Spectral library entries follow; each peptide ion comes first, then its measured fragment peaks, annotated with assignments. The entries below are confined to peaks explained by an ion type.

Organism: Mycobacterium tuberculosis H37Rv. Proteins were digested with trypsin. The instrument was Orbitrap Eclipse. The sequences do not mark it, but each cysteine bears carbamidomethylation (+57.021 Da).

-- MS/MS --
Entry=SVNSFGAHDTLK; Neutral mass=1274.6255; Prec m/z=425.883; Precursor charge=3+
120.081 Th / 1000 immonium F
129.102 Th / 40 y1-H2O
130.086 Th / 33 y1-NH3
147.113 Th / 49 y1
159.113 Th / 462 a2
187.108 Th / 29 b2
361.243 Th / 39 y3
371.199 Th / 36 y7^2
444.734 Th / 38 y8^2
476.271 Th / 34 y4
613.330 Th / 47 y5
684.367 Th / 33 y6
741.388 Th / 139 y7
888.456 Th / 53 y8
Match confidence: very strong, 99%